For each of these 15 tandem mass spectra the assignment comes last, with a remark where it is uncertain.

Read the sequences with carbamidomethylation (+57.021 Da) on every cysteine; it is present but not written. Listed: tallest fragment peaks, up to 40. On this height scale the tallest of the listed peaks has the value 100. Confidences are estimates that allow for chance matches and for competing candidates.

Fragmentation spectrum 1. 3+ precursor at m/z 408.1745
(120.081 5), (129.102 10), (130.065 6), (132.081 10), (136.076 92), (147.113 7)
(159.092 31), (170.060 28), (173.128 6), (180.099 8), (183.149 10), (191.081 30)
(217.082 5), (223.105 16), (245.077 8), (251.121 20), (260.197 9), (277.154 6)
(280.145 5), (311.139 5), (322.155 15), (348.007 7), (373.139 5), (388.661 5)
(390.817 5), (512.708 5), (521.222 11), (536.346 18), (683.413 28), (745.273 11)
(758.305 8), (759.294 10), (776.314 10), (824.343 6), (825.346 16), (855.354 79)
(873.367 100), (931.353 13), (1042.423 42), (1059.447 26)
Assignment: YWPDEYALK, carrying a calcium ion in place of two protons (+37.947 Da) at an undetermined site
Estimated confidence: very likely
Next best: none close
Assignments:
mz,ion
147.113,y1
260.197,y2
776.314,y6
388.661,y6++
873.367,y7
1059.447,y8
129.102,y1-H2O
758.305,y6-H2O
759.294,y6-NH3
855.354,y7-H2O
1042.423,y8-NH3
521.222,y8-H2O++
322.155,a2
136.076,Imm-Y
159.092,Imm-W

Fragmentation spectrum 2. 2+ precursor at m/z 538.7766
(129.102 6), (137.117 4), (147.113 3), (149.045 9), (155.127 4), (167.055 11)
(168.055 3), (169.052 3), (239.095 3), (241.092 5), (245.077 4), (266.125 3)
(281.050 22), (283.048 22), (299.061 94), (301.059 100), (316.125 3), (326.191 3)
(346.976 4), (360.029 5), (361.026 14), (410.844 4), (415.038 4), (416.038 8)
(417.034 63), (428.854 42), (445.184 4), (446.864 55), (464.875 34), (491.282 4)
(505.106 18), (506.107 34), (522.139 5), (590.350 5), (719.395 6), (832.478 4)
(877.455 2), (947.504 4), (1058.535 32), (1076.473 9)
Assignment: EDLEVHQAK[Label:13C(6)15N(2)]
Estimated confidence: very likely
Next best: none close
Share of listed intensity explained: 5%
Assignments:
mz,ion
155.127,y1
491.282,y4
590.350,y5
719.395,y6
832.478,y7
947.504,y8
245.077,b2
137.117,y1-H2O

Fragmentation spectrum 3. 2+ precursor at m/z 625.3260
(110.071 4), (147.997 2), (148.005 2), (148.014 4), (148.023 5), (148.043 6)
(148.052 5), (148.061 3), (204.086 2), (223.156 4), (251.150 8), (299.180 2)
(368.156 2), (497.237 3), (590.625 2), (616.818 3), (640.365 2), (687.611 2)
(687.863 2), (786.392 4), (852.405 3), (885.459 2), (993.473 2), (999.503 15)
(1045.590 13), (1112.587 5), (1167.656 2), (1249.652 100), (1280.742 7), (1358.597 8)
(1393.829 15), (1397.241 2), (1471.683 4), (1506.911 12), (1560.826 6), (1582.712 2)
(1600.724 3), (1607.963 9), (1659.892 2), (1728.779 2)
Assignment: HLNVLCDVSGK[Label:13C(6)15N(2)]
Estimated confidence: near certain
Next best: none close
Share of listed intensity explained: 53%
Assignments:
mz,ion
299.180,y3
786.392,y7
885.459,y8
999.503,y9
1112.587,y10
251.150,b2
852.405,b7
223.156,a2
616.818,prec-NH3++
1249.652,prec
110.071,Imm-H

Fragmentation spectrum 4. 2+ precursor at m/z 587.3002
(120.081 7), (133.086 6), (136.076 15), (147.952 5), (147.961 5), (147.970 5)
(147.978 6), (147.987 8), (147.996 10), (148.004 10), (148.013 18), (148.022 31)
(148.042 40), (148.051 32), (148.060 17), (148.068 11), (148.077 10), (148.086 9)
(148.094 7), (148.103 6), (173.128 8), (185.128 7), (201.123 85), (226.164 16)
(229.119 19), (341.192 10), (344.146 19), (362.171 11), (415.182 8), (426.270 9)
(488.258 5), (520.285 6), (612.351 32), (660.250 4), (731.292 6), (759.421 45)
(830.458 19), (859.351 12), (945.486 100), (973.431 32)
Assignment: DIDAFWLQR[Label:13C(6)15N(4)]
Estimated confidence: near certain
Next best: none close
Share of listed intensity explained: 49%
Assignments:
mz,ion
185.128,y1
426.270,y3
612.351,y4
759.421,y5
830.458,y6
945.486,y7
229.119,b2
344.146,b3
415.182,b4
201.123,a2
120.081,Imm-F

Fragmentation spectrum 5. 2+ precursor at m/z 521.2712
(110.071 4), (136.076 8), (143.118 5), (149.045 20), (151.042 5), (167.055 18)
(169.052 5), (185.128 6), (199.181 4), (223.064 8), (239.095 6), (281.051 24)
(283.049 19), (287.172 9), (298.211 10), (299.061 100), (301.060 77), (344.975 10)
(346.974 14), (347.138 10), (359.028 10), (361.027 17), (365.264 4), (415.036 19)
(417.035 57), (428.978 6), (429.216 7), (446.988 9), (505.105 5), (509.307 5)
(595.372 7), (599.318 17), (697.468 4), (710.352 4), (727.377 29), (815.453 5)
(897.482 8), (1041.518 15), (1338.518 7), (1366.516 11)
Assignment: GSGIQWDLR[Label:13C(6)15N(4)]
Estimated confidence: very likely
Next best: none close
Share of listed intensity explained: 12%
Assignments:
mz,ion
185.128,y1
298.211,y2
599.318,y4
727.377,y5
897.482,y7
710.352,y5-NH3

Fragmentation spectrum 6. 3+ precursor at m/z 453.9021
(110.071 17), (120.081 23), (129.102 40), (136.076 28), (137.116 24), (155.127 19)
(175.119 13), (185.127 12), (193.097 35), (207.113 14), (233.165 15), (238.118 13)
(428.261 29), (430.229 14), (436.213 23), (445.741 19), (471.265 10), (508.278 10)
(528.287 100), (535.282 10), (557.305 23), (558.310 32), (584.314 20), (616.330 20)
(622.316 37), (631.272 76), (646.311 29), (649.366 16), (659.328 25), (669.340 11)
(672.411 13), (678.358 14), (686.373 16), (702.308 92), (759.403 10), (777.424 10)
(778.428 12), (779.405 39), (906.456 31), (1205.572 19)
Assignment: no peptide assigned

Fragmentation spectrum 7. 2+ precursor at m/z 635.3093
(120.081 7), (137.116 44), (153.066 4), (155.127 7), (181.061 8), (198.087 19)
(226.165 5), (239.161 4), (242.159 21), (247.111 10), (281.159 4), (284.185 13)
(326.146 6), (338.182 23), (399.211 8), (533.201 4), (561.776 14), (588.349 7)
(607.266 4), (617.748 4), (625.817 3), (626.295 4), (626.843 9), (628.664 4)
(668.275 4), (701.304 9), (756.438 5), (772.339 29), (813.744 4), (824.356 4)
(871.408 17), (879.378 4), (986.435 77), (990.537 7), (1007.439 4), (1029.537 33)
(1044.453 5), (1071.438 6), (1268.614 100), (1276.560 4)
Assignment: FK[Label:13C(6)15N(2)]DVAGCEEAK[Label:13C(6)15N(2)]
Estimated confidence: near certain
Next best: none close
Share of listed intensity explained: 47%
Assignments:
mz,ion
155.127,y1
226.165,y2
701.304,y6
772.339,y7
871.408,y8
986.435,y9
561.776,y10++
284.185,b2
399.211,b3
1044.453,b9
137.116,y1-H2O
338.182,y3-NH3
120.081,Imm-F

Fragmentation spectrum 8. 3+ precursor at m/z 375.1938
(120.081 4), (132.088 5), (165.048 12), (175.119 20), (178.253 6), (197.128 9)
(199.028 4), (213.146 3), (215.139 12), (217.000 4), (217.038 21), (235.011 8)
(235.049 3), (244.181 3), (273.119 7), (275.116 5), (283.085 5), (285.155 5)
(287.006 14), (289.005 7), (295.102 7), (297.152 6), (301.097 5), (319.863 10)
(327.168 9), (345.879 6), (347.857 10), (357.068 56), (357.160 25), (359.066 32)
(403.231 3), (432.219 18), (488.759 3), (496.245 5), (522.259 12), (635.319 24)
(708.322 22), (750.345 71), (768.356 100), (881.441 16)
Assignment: EIIDLVLDR with a calcium ion in place of two protons (+37.947 Da); the site is not settled
Estimated confidence: very likely
Next best: none close
Assignments:
mz,ion
175.119,y1
327.168,y5++
768.356,y6
881.441,y7
635.319,y5-H2O
750.345,y6-H2O
432.219,y7-H2O++
488.759,y8-H2O++
215.139,a2

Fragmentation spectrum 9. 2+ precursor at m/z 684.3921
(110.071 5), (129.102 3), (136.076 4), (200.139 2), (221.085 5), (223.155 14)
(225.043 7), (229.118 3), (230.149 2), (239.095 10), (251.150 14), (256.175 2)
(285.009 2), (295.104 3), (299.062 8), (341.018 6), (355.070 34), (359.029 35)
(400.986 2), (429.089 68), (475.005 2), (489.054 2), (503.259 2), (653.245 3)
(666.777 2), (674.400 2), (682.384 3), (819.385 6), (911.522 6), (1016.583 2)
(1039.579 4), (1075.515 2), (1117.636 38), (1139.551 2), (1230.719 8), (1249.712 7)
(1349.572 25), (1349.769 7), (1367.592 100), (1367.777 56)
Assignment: HITTLQASFLTK[Label:13C(6)15N(2)]
Estimated confidence: likely
Next best: none close
Assignments:
mz,ion
256.175,y2
674.400,y6
1016.583,y9
1117.636,y10
1230.719,y11
251.150,b2
223.155,a2
1367.777,prec
110.071,Imm-H

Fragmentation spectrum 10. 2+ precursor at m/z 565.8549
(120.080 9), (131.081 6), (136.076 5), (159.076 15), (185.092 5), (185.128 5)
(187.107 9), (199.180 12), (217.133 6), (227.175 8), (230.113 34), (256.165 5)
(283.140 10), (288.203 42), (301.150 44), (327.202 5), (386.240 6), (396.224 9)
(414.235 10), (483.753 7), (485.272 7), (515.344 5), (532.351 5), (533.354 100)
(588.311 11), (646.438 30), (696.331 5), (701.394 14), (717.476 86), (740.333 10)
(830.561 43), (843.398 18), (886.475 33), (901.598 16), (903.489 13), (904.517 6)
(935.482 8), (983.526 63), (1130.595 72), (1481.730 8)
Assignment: SAAAIALPPIAK[Label:13C(6)15N(2)]
Estimated confidence: near certain
Next best: none close
Share of listed intensity explained: 54%
Assignments:
mz,ion
533.354,y5
646.438,y6
717.476,y7
830.561,y8
901.598,y9
159.076,b2
230.113,b3
301.150,b4
414.235,b5
485.272,b6
283.140,b4-H2O
396.224,b5-H2O
131.081,a2
386.240,a5
185.128,internal AI
256.165,internal AAI
327.202,internal AAAI

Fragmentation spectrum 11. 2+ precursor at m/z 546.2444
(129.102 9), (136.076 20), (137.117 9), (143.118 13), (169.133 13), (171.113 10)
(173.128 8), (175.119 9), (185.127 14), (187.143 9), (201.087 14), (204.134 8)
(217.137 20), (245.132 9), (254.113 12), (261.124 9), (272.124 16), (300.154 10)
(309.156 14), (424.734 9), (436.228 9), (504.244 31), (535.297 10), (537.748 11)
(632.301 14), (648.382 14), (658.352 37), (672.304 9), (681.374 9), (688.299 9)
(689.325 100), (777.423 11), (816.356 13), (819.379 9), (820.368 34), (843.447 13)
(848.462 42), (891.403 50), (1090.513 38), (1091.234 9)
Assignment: EAAMGQGFDR[Label:13C(6)15N(4)]
Estimated confidence: near certain
Next best: none close
Share of listed intensity explained: 43%
Assignments:
mz,ion
185.127,y1
300.154,y2
504.244,y4
632.301,y5
689.325,y6
820.368,y7
891.403,y8
201.087,b2
272.124,b3
672.304,y6-NH3
254.113,b3-H2O

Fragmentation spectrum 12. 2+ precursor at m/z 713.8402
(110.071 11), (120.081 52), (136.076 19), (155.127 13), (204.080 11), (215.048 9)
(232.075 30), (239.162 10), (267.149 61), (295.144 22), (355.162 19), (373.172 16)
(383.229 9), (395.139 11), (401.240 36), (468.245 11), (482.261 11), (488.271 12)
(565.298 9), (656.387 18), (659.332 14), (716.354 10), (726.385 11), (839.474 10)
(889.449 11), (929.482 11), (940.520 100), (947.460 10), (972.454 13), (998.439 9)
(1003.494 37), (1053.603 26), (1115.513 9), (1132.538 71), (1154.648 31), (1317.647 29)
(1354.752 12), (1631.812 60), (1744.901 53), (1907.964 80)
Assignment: FFENYNQSLEK[Label:13C(6)15N(2)]
Estimated confidence: near certain
Next best: none close
Share of listed intensity explained: 31%
Assignments:
mz,ion
155.127,y1
726.385,y6
889.449,y7
1003.494,y8
1132.538,y9
295.144,b2
1115.513,y9-NH3
267.149,a2
120.081,Imm-F
136.076,Imm-Y

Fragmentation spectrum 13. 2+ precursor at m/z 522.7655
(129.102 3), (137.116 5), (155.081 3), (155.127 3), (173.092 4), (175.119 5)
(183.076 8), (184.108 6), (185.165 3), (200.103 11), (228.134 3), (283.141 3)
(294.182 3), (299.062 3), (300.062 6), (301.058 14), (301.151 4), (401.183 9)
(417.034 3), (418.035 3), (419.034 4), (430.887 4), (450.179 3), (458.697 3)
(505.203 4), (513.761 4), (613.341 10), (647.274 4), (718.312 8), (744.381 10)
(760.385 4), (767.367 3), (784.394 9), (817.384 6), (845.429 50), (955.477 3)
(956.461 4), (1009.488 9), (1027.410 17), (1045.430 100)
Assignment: AQTMSNSGIK[Label:13C(6)15N(2)]
Estimated confidence: very likely
Next best: none close
Share of listed intensity explained: 32%
Assignments:
mz,ion
155.127,y1
613.341,y6
744.381,y7
845.429,y8
200.103,b2
301.151,b3
137.116,y1-H2O
955.477,y9-H2O
956.461,y9-NH3
183.076,b2-NH3
283.141,b3-H2O
513.761,prec-H2O++

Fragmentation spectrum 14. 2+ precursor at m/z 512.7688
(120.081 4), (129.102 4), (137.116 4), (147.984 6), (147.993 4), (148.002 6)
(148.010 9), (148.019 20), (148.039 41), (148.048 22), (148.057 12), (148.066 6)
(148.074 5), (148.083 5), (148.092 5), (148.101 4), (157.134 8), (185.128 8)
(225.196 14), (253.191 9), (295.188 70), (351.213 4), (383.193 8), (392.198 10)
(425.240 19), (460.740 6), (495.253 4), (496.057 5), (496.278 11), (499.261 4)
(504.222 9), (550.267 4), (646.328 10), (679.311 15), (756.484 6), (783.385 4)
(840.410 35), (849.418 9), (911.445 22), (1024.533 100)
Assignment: LAGHFTQDK[Label:13C(6)15N(2)]
Estimated confidence: near certain
Next best: none close
Share of listed intensity explained: 39%
Assignments:
mz,ion
499.261,y4
646.328,y5
783.385,y6
392.198,y6++
840.410,y7
911.445,y8
185.128,b2
137.116,y1-H2O
383.193,y6-H2O++
157.134,a2
1024.533,prec
120.081,Imm-F

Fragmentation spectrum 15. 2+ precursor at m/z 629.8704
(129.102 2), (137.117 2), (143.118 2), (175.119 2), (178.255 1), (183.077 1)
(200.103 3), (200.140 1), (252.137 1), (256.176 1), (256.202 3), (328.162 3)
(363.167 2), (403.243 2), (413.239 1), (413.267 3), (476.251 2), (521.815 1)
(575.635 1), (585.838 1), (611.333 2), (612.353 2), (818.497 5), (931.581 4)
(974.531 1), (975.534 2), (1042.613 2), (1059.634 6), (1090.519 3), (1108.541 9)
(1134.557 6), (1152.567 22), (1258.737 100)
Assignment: AQQLAEVEVK[Label:13C(6)15N(2)]K[Label:13C(6)15N(2)]
Estimated confidence: likely
Next best: none close
Assignments:
mz,ion
818.497,y7
931.581,y8
1059.634,y9
200.103,b2
328.162,b3
137.117,y1-H2O
1042.613,y9-NH3
521.815,y9-NH3++
585.838,y10-NH3++
183.077,b2-NH3
1258.737,prec

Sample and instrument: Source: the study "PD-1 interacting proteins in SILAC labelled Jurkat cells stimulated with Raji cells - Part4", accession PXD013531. The sample under study is from Homo sapiens. Digestion was done with trypsin. Recorded on Orbitrap Fusion Lumos. Fragment m/z values are singly charged equivalents where a charge could be assigned, and as recorded otherwise.